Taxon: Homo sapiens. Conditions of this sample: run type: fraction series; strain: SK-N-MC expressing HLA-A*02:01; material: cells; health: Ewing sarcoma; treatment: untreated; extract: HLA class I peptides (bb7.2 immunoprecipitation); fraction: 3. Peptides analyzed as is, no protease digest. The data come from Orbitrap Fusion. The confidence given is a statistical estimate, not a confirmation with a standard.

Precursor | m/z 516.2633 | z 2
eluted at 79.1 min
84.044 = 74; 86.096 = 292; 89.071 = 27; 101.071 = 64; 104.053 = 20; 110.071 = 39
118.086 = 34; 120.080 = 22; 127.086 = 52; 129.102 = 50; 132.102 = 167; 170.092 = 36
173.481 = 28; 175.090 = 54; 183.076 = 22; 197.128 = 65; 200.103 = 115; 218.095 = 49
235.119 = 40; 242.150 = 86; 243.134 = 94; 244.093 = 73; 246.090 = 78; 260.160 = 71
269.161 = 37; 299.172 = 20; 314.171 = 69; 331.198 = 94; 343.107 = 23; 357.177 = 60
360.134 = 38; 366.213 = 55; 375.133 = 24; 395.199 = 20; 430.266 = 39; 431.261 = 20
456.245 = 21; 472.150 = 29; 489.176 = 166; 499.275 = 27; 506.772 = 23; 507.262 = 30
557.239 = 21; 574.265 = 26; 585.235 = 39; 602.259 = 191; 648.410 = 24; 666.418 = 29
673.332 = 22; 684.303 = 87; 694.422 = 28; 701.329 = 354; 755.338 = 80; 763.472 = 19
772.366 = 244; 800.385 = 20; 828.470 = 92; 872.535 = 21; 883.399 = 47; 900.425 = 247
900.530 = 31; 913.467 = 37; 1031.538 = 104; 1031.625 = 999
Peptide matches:
* NMNEIVAQI: confident, 99%
Modifications: none | Mass error: +0.3 ppm | Matched intensity: 60% | Cleavages seen: 7 of 8 | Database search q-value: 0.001 | Species: Homo sapiens | Observed mass: 1030.512 Da | Residues the ladder does not order: N1-M2
Fragment assignments: 132.102 y1+; 260.160 y2+; 331.198 y3+; 430.266 y4+; 246.090 b2+; 360.134 b3+; 489.176 b4+; 602.259 b5+; 701.329 b6+; 772.366 b7+; 900.425 b8+; 242.150 y2-H2O+; 243.134 y2-NH3+; 314.171 y3-NH3+; 343.107 b3-NH3+; 472.150 b4-NH3+; 585.235 b5-NH3+; 684.303 b6-NH3+; 755.338 b7-NH3+; 883.399 b8-NH3+; 218.095 a2+; 574.265 a5+; 673.332 a6+; 507.262 prec-H2O++; 200.103 int(AQ); 244.093 int(NE); 299.172 int(VAQ); 357.177 int(NEI); 375.133 int(MNE); 456.245 int(NEIV); 84.044 Imm-E-H2O; 86.096 Imm-L/I; 101.071 Imm-Q; 104.053 Imm-M